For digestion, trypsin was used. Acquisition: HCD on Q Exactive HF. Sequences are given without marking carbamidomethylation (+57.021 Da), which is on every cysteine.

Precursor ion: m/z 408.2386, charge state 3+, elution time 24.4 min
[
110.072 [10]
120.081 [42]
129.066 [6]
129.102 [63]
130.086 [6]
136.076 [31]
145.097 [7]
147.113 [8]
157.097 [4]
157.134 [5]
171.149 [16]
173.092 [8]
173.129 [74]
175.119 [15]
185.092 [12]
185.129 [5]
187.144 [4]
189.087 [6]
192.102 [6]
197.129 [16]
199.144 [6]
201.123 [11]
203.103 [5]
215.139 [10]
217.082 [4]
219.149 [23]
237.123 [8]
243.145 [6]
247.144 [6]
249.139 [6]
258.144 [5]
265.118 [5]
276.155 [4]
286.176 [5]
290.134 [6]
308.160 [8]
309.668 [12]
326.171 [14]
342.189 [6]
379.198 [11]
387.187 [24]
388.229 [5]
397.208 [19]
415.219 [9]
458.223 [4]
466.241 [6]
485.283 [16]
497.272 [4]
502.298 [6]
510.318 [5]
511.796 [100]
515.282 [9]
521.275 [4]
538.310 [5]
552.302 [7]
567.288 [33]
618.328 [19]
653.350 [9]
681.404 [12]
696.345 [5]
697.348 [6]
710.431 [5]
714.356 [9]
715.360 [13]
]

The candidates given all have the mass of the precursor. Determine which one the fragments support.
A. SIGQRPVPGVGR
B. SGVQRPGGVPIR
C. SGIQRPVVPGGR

A - SIGQRPVPGVGR. Ion types: b and y; matched: 8 for A, 1 for B and 5 for C.

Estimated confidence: 0.99
Labelled peaks: 173.129 -> a2+; 175.119 -> y1+; 201.123 -> b2+; 243.145 -> y5++; 258.144 -> b3+; 342.189 -> internal GQR; 388.229 -> y4+; 485.283 -> y5+; 511.796 -> y10++; 681.404 -> y7+